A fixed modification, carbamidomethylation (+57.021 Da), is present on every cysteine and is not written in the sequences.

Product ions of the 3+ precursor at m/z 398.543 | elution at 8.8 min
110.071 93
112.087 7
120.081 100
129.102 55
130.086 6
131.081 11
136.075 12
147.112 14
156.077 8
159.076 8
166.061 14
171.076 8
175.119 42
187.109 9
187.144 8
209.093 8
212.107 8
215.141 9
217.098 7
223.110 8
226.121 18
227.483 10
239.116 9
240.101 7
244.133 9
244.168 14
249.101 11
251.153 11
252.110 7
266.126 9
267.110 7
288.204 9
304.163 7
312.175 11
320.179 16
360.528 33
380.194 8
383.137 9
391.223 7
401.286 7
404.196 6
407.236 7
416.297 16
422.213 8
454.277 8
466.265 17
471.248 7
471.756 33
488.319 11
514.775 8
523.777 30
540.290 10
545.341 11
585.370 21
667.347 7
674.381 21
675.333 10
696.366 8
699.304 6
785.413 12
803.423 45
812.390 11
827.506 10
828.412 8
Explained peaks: y1 at 147.112, y3 at 416.297, y4 at 545.341, y5 at 674.381, y6 at 803.423, y7++ at 466.265, y8++ at 523.777, y1-H2O at 129.102, y1-NH3 at 130.086, y6-H2O at 785.413, y8-H2O++ at 514.775, b4-NH3++ at 252.110, immonium R-NH3 at 112.087, immonium F at 120.081
Peptide call: FDKEEEIRK
Chance of being right: 99%
Formula: C52H84N14O18; Theoretical neutral mass: 1192.6088 Da; Cleavages seen: 7 of 8; Protein match: Stalled ribosome sensor GCN1 (GCN1, A0A3Q1N191); Order taken from the database: I7-R8

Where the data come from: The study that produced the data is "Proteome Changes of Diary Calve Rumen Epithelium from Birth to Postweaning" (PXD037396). The sample is from Bos taurus. Experimental condition: strain: Holstein; material: rumen epithelium. The proteins underwent trypsin digestion. Instrument and fragmentation method: Q Exactive HF, HCD.